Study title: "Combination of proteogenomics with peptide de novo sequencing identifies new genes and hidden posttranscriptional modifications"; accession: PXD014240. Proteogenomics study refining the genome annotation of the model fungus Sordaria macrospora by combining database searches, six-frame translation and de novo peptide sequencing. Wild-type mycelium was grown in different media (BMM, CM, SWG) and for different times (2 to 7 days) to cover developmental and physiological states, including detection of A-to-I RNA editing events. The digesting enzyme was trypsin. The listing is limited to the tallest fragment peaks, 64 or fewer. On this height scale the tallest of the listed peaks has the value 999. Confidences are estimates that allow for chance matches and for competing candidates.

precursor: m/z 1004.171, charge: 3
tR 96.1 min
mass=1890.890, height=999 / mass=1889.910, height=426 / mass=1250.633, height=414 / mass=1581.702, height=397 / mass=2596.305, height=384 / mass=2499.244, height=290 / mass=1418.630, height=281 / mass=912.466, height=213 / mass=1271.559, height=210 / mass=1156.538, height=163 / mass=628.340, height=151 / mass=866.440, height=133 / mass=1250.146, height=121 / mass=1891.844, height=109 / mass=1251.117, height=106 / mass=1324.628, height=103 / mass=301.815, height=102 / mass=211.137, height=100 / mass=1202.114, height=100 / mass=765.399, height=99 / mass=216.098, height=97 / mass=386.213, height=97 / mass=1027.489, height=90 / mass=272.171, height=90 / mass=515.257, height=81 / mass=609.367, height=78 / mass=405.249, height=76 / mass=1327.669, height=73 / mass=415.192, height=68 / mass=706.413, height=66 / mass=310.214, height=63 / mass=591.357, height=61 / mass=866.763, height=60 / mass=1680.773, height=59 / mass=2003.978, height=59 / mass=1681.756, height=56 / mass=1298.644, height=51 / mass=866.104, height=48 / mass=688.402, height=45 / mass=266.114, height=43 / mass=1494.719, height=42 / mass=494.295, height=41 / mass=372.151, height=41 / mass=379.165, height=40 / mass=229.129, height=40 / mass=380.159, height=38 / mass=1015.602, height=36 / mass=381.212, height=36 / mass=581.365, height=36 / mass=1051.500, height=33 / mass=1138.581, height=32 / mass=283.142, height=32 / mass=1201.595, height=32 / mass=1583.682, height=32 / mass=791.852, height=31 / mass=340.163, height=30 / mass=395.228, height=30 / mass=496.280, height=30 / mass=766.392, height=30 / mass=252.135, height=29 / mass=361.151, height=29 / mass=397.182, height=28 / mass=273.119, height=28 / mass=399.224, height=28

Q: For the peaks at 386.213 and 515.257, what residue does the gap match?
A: The interval measures 129.044 and matches glutamate (E), residue mass 129.043.

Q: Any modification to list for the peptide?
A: Nope.

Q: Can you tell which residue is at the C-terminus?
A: It is arginine (R).

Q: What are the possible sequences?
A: AASQGPPPLSTIPLVYFDEDFHLENPR, secure, 99%

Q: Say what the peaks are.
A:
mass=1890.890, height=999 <y15> / mass=1889.910, height=426 <unassigned> / mass=1250.633, height=414 <unassigned> / mass=1581.702, height=397 <y12> / mass=2596.305, height=384 <y22> / mass=2499.244, height=290 <y21> / mass=1418.630, height=281 <y11> / mass=912.466, height=213 <y7> / mass=1271.559, height=210 <y10> / mass=1156.538, height=163 <y9> / mass=628.340, height=151 <y5> / mass=866.440, height=133 <unassigned> / mass=1250.146, height=121 <unassigned> / mass=1891.844, height=109 <unassigned> / mass=1251.117, height=106 <unassigned> / mass=1324.628, height=103 <unassigned> / mass=301.815, height=102 <unassigned> / mass=211.137, height=100 <unassigned> / mass=1202.114, height=100 <unassigned> / mass=765.399, height=99 <y6> / mass=216.098, height=97 <int(SQ)> / mass=386.213, height=97 <y3> / mass=1027.489, height=90 <y8> / mass=272.171, height=90 <y2> / mass=515.257, height=81 <y4> / mass=609.367, height=78 <unassigned> / mass=405.249, height=76 <int(PPPL)> / mass=1327.669, height=73 <unassigned> / mass=415.192, height=68 <b5> / mass=706.413, height=66 <unassigned> / mass=310.214, height=63 <int(PLV)> / mass=591.357, height=61 <unassigned> / mass=866.763, height=60 <unassigned> / mass=1680.773, height=59 <y13> / mass=2003.978, height=59 <y16> / mass=1681.756, height=56 <unassigned> / mass=1298.644, height=51 <y22^2+> / mass=866.104, height=48 <unassigned> / mass=688.402, height=45 <unassigned> / mass=266.114, height=43 <unassigned> / mass=1494.719, height=42 <unassigned> / mass=494.295, height=41 <unassigned> / mass=372.151, height=41 <unassigned> / mass=379.165, height=40 <unassigned> / mass=229.129, height=40 <unassigned> / mass=380.159, height=38 <unassigned> / mass=1015.602, height=36 <unassigned> / mass=381.212, height=36 <unassigned> / mass=581.365, height=36 <unassigned> / mass=1051.500, height=33 <unassigned> / mass=1138.581, height=32 <unassigned> / mass=283.142, height=32 <int(QGP)> / mass=1201.595, height=32 <y20^2+> / mass=1583.682, height=32 <unassigned> / mass=791.852, height=31 <unassigned> / mass=340.163, height=30 <b4-18> / mass=395.228, height=30 <int(PPLS)> / mass=496.280, height=30 <unassigned> / mass=766.392, height=30 <unassigned> / mass=252.135, height=29 <int(GPP)> / mass=361.151, height=29 <unassigned> / mass=397.182, height=28 <b5-18> / mass=273.119, height=28 <int(SQG)> / mass=399.224, height=28 <int(PLST)>

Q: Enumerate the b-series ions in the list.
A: b5.

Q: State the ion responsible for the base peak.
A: Peak m/z 1890.890 -> y15: the last 15 residues (PLVYFDEDFHLENPR), charge 1+.

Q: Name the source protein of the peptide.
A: Vacuolar protein sorting-associated protein 54 C-terminal domain-containing protein (SMACR_03240, A0A8S8ZY22), residues 209 to 235.